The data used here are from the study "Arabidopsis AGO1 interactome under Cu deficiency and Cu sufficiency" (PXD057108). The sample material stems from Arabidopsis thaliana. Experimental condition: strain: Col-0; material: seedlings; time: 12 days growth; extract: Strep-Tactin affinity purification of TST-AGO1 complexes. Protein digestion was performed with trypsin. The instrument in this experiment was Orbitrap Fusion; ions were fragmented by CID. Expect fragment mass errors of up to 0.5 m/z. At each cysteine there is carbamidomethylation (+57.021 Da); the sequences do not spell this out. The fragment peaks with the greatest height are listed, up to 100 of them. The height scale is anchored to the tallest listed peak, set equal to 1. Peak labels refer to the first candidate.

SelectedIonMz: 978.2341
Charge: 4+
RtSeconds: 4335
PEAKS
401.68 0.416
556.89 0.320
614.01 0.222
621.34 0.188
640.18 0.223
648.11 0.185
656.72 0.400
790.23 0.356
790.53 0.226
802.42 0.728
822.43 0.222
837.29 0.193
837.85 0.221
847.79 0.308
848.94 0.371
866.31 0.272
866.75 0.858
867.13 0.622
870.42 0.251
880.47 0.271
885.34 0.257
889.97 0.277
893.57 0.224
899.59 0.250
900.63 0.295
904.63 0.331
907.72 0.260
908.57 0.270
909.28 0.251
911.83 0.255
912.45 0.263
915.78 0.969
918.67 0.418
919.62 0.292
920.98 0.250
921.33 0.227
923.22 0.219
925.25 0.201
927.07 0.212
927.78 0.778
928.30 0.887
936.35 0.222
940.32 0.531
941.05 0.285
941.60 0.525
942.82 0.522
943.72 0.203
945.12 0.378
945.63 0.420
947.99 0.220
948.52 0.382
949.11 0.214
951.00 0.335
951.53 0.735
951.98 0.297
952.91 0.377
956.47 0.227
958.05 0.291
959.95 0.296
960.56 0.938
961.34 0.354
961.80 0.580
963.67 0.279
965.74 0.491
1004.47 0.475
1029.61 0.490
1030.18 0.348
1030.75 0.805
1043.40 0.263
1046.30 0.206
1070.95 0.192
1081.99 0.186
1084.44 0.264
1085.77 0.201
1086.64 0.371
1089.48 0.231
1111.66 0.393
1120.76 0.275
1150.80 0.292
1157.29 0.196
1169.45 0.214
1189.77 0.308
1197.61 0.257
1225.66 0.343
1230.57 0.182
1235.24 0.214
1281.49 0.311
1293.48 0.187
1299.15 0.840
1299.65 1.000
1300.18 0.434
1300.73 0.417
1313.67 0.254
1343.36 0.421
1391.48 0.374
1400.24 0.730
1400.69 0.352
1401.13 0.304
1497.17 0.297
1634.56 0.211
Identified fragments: 614.01 is b11^2 | 790.53 is y13^2 | 802.42 is y7 | 866.75 is y22^3 | 870.42 is b16^2 | 899.59 is b8 | 912.45 is y15^2 | 927.07 is b17^2 | 947.99 is y16^2 | 1029.61 is y17^2 | 1111.66 is b10 | 1150.80 is y19^2 | 1157.29 is b21-H2O^2 | 1230.57 is b22^2 | 1299.15 is y22^2 | 1313.67 is b12 | 1400.24 is y24^2 | 1497.17 is b26^2 or y26-H2O^2
Peptide call: KIVQSLTEIVN[+0.9840]SPEAEIYAMLKECNMDPNETVSR - possible; else KIVQ[+0.9840]SLTEIVNSPEAEIYAMLKECNMDPNETVSR - unlikely
Localization is not certain.
Neutral mass: 3908.907 Da